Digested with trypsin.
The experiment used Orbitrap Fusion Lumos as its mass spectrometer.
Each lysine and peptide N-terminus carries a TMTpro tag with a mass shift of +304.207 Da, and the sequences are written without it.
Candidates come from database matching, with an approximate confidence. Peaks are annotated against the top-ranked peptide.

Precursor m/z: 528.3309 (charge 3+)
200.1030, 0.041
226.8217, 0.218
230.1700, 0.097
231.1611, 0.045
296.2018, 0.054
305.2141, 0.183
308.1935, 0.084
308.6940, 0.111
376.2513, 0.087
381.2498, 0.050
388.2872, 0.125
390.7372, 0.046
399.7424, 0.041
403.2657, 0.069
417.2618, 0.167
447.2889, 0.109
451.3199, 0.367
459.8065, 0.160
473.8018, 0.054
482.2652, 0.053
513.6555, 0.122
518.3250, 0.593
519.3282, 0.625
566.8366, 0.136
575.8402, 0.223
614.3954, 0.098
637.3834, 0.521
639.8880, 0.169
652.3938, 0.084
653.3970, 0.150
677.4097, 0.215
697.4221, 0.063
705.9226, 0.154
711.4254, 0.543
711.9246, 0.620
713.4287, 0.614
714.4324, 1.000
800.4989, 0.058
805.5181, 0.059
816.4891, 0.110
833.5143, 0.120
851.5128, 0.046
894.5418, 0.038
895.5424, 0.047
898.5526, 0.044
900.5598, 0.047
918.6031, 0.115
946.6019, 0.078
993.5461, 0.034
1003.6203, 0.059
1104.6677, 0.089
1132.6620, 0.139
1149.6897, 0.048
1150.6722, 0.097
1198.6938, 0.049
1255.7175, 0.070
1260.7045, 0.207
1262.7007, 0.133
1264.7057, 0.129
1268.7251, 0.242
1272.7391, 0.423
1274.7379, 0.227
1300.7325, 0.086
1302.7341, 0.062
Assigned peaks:
ion	m/z
b1^2+	231.1611
whole tag	305.2141
b5^2+	417.2618
y1	451.3199
b6^2+	473.8018
b8^2+	566.8366
b3-17	614.3954
y3	637.3834
a5	805.5181
b5-17	816.4891
b5	833.5143
y5	851.5128
a6	918.6031
b6	946.6019
b7	1003.6203
a8	1104.6677
b8	1132.6620
Ranking:
  RVATTIGEK	0.99
Modified residues: only the fixed ones
Elemental formula: C57[13C]14H125N15[15N]4O20
Precursor error: +0.6 ppm
Share of listed intensity explained: 22%
Bonds covered: 6 of 8
Observed mass: 1581.971 Da